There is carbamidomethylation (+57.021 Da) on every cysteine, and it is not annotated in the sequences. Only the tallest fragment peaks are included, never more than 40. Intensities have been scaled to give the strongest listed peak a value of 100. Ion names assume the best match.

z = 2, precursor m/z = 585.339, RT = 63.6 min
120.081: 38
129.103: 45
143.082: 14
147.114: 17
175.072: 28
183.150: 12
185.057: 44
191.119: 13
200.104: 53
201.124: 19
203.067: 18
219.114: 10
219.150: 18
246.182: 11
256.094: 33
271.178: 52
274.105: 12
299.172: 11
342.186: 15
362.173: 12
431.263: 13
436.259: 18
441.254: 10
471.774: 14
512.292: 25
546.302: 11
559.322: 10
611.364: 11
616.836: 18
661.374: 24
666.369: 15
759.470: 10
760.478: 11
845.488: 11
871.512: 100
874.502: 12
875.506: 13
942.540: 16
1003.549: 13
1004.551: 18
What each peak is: 147.114: y1 | 431.263: y4 | 661.374: y6 | 871.512: y8 | 436.259: y8^2 | 143.082: b2 | 200.104: b3 | 299.172: b4 | 129.103: y1-18 | 271.178: a4 | 342.186: PIM internal | 441.254: VPIM internal | 512.292: PIMVA internal | 611.364: PIMVAV internal
Peptide: AAGVPIMVAVNK
Estimated confidence: 98%
Alternatives: none
Mods: none
Formula: C52H92N14O14S
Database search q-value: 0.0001
From protein: Translation initiation factor IF-2 (infB, Q72ER1)
Observed mass: 1168.663 Da

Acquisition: Organism(s): Nitratidesulfovibrio vulgaris str. Hildenborough. Sample details: strain: Hildenborough DSM 644; material: whole cell pellet; treatment: no sulfamethoxazole; dose: 0 µM; medium: hydrogen, acetate, sulfate; time: day 31, late stationary phase; extract: tryptic digest of crude extract. Proteins were digested with trypsin. How were the spectra acquired? On Orbitrap Fusion, using HCD.